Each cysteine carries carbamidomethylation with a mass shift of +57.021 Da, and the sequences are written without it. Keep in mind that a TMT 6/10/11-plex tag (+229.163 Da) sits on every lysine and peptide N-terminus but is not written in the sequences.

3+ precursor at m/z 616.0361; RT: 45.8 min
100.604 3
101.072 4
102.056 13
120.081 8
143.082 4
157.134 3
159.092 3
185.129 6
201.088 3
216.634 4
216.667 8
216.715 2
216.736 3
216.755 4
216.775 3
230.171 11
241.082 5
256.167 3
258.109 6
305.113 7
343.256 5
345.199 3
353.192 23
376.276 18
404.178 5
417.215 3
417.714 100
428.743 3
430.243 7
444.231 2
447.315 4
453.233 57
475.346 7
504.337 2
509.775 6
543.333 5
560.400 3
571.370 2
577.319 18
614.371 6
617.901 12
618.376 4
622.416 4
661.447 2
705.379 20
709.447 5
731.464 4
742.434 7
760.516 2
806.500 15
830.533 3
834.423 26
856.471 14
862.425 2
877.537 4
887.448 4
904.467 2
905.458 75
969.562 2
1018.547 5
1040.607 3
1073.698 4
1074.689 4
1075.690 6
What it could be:
1. LAEAQNIAPSFVK [0.99]
Chemical formula: C79[13C]8H142N18[15N]2O23
Theoretical neutral mass: 1845.0766 Da
Mass error: +5.4 ppm
Explained intensity: 21%
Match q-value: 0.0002
Source protein: ATP-dependent zinc metalloprotease YME1L1 (Yme1l1, Q925S8)
Organism: Rattus norvegicus
Residues whose order the peaks leave open: A2-E3
Explained peaks: y1 at 376.276, y2 at 475.346, y3 at 622.416, y4 at 709.447, y5 at 806.500, y6 at 877.537, b1 at 343.256, b3 at 543.333, b4 at 614.371, b5 at 742.434, b6 at 856.471, b7 at 969.562, b8 at 1040.607, Imm-Q at 101.072, Imm-E at 102.056, Imm-F at 120.081, cleaved tag at 230.171

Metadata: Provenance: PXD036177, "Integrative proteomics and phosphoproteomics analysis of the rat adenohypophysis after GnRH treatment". This sample is of Rattus norvegicus origin. Recorded for this sample: material: adenohypophysis; multiplexed conditions: negative control and GnRH (gonadorelin) treated. enzyme=trypsin. Fragmentation was carried out by HCD, with Q Exactive HF as the instrument.